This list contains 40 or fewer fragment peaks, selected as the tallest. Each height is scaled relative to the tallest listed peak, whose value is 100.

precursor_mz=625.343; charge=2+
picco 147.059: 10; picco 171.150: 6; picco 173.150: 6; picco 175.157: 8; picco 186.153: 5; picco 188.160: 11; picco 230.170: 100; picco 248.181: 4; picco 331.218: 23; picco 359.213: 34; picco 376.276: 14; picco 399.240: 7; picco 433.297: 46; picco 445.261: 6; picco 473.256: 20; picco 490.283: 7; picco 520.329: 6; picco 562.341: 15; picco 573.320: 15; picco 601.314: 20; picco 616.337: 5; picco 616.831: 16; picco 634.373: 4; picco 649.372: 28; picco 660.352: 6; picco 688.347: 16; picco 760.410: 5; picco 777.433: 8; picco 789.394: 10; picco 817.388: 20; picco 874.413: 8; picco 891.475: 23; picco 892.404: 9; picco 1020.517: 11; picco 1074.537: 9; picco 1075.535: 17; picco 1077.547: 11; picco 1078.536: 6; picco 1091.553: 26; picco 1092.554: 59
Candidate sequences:
1) [TMT6plex]-ENQSEGK[TMT6plex] (high, 99%)
Chemical formula: C46[13C]8H90N12[15N]2O19
Monoisotopic mass: 1248.6716 Da
Cleavages seen: 6 of 6
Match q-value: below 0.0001
Protein match: Vacuolar protein sorting-associated protein 4A (VPS4A, Q9UN37)
Species: Homo sapiens
Peak identities: y1 = 376.276; y2 = 433.297; y3 = 562.341; y4 = 649.372; y5 = 777.433; y6 = 891.475; b1 = 359.213; b2 = 473.256; b3 = 601.314; b4 = 688.347; b5 = 817.388; b6 = 874.413; y5-NH3 = 760.410; a1 = 331.218; a2 = 445.261; a3 = 573.320; a4 = 660.352; a5 = 789.394; parent-H2O++ = 616.337; parent-NH3++ = 616.831; cleaved tag = 230.170

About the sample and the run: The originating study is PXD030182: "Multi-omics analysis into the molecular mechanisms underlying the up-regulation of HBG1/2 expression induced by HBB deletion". Organism: Homo sapiens. Recorded for this sample: strain: HUDEP2; material: cells; mixed conditions: wild type and HBB knockout. Digestion of the proteins employed trypsin. How were the spectra acquired? On LTQ Orbitrap, using HCD.